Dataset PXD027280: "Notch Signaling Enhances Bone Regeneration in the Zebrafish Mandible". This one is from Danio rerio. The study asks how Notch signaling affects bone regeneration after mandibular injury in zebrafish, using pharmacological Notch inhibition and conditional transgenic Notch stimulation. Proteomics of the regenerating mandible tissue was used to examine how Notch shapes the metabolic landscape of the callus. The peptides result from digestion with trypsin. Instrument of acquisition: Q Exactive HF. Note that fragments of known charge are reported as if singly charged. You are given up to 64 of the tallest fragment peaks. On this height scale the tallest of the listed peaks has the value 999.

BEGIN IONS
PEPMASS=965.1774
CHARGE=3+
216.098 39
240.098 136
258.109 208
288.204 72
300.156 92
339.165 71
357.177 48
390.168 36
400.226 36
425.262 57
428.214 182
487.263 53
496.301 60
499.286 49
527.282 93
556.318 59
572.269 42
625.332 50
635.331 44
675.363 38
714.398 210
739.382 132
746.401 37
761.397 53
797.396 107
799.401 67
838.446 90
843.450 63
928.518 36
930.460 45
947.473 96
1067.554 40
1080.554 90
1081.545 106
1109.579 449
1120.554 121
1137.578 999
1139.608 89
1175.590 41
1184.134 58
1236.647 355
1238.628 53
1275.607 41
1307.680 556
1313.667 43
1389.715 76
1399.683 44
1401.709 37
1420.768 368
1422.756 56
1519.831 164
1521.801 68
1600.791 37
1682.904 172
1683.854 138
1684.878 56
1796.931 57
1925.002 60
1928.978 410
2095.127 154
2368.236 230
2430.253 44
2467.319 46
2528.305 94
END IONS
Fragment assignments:
1137.578: y10+
1307.680: y12+
1420.768: y13+
1236.647: y11+
258.109: internal EQ
428.214: b4+
1682.904: y15+
1519.831: y14+
2095.127: y19+
240.098: internal EQ-H2O
739.382: y6+
1120.554: y10-NH3+
527.282: b5+
300.156: b3+
1080.554: y9+
838.446: y7+
288.204: y2+
339.165: internal VEQ-H2O
799.401: b8+
496.301: y4+
1925.002: y17+
1184.134: y22++
1796.931: b18-NH3+
425.262: y3+
625.332: y5+
499.286: a5+
357.177: internal VEQ
Likeliest peptide: AVEQVSNAGIELYVLAVGNQVNEAHLR, confident, 99%
Error: +0.3 ppm | Intensity explained: 59% | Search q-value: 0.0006 | Observed mass: 2892.510 Da | Residues whose order the peaks leave open: A1-E3, S6-A8, G9-I10, E11-L12, N19-Q20, L26-R27